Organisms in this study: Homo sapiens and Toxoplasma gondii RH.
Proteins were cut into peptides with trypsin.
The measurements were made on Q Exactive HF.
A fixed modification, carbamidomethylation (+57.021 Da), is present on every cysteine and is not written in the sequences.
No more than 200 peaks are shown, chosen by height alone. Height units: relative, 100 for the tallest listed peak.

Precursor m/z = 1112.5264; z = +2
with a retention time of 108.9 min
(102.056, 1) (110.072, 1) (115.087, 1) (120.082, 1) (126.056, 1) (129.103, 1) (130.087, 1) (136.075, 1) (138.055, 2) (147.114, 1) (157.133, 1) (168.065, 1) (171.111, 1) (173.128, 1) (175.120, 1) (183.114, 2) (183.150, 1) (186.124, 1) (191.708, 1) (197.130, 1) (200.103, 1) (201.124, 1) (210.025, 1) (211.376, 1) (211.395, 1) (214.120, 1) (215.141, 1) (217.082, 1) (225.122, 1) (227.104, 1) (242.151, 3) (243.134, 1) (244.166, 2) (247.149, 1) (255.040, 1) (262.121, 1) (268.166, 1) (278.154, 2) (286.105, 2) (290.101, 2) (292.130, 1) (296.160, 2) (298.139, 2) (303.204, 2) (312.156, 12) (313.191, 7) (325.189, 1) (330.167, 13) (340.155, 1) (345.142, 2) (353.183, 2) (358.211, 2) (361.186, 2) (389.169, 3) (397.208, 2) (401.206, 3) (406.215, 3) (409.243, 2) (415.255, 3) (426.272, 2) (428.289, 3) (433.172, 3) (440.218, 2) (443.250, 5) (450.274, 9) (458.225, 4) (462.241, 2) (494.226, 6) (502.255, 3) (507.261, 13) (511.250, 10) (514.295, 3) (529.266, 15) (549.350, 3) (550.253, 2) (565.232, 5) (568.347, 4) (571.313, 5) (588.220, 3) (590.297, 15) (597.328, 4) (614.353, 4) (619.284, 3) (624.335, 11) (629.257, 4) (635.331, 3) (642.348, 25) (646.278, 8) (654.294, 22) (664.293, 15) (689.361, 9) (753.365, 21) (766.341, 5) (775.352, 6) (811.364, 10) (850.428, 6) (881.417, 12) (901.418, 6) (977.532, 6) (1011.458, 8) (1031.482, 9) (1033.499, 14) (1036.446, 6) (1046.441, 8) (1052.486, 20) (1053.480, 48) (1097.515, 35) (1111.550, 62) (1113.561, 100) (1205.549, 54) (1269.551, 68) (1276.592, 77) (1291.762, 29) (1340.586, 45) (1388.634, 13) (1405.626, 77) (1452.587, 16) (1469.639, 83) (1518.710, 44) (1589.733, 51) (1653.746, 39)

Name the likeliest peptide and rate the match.
LSEIQAIEAGDSEQVM[Oxidation]TGAMK (prob. 99%)

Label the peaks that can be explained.
y1: 147.114
y2: 278.154
y4: 406.215
y5: 507.261
y6: 654.294
y7: 753.365
y8: 881.417
y10: 1097.515
y12: 1269.551
y13: 1340.586
y14: 1469.639
y16: 1653.746
b2: 201.124
b3: 330.167
b4: 443.250
b5: 571.313
b6: 642.348
y1-H2O: 129.103
y1-NH3: 130.087
y6-CH4SO: 590.297
y10-CH4SO: 1033.499
y12-CH4SO: 1205.549
y13-CH4SO: 1276.592
y14-CH4SO: 1405.626
y14-NH3: 1452.587
y15-CH4SO: 1518.710
b2-H2O: 183.114
b3-H2O: 312.156
b6-H2O: 624.335
a2: 173.128
a4: 415.255
a6: 614.353
internal SEQ: 345.142
internal IQAI: 426.272
internal SEIQ: 458.225
immonium E: 102.056

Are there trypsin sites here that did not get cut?
No, none.